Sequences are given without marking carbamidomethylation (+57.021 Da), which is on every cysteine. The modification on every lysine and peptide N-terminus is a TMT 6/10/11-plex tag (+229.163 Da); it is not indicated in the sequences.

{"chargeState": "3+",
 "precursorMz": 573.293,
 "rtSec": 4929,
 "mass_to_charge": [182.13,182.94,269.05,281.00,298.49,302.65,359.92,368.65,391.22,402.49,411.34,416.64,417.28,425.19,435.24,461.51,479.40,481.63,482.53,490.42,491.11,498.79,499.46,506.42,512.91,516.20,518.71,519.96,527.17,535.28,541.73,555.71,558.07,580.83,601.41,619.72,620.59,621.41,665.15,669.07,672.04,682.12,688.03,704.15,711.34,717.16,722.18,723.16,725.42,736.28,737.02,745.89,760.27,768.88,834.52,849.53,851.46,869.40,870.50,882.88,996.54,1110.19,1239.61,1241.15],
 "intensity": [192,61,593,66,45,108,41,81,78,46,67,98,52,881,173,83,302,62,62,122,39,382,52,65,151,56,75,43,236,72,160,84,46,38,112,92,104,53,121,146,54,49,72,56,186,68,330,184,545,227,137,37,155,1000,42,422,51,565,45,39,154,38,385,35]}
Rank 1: SAFSNLFGGEPLSY
Confidence: near certain, 99%
Modified residues: only the fixed ones
Calculated monoisotopic mass: 1716.8562 Da
Share of listed intensity explained: 70%
Order not shown by the fragments: S1-F3, S4-N5
Fragment matches:
182.13  y1+
269.05  y2+
368.65  b5++
425.19  b6++
479.40  y4+
498.79  b7++
527.17  b8++
535.28  b3+
555.71  b9++
620.59  b10++
665.15  y6+
669.07  b11++
722.18  y7+
723.16  y7+ iso1
725.42  b12++
736.28  b5+
768.88  b13++
849.53  b6+
851.46  y8-H2O+
869.40  y8+
870.50  y8+ iso1
996.54  b7+
1239.61  b10+

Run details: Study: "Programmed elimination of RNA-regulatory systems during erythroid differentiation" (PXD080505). The study covers Homo sapiens and Mus musculus. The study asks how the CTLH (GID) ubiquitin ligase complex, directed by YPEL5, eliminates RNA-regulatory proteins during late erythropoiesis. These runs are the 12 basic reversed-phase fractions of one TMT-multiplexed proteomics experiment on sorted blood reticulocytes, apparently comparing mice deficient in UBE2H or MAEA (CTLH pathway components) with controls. Recorded for this sample: material: sorted blood reticulocytes; method: TMT multiplexed, SPS-MS3 with FAIMS; fraction: BPRP fraction 02. Digestion of the proteins employed trypsin. Ion dissociation was performed by CID. Fragment tolerance: 0.5 m/z.